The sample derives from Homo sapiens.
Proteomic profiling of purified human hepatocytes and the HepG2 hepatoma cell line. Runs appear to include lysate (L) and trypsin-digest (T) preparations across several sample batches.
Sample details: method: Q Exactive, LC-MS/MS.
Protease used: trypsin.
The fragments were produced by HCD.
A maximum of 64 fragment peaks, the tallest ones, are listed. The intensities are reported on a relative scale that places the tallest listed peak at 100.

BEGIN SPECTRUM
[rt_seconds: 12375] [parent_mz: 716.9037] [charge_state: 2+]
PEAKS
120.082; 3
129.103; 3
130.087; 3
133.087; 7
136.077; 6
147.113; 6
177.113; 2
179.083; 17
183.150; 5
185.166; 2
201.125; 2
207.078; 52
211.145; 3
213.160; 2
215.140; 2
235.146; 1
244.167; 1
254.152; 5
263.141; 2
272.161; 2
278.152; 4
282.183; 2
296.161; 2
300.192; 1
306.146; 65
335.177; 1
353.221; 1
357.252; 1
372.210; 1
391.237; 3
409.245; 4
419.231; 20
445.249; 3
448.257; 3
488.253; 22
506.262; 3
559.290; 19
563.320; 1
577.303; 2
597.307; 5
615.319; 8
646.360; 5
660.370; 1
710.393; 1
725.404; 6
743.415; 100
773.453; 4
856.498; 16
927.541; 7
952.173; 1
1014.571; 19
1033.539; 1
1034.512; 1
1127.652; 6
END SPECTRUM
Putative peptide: [Carbamyl]-YVISAIPPTLGMK
Posterior probability: 0.99
Mods: carbamylation on the N-terminus; Chemical formula: C66H109N15O18S; Precursor mass error: +9.3 ppm; Protein match: Amine oxidase [flavin-containing] B (MAOB, P27338); Stretches of unproven order: P8-T9
Fragment annotation:
ion	m/z
y1-H2O	129.10
y1-NH3	130.09
imm(Y)	136.08
y1	147.11
a1	179.08
IP-CO internal	183.15
VI-CO internal	185.17
IS internal	201.13
b1	207.08
IP internal	211.15
VI internal	213.16
TL internal	215.14
ISA-H2O internal	254.15
ISA internal	272.16
y2	278.15
AIP internal	282.18
PPT internal	296.16
VIS internal	300.19
b2	306.15
y3	335.18
y7(2+)	372.21
a3	391.24
IPPT internal	409.25
b3	419.23
y4	448.26
b4-H2O	488.25
b4	506.26
b5-H2O	559.29
b5	577.30
PPTLGM internal	597.31
y6	646.36
y7-H2O	725.40
y7	743.42
y8	856.50
y9	927.54
y10	1014.57
y11	1127.65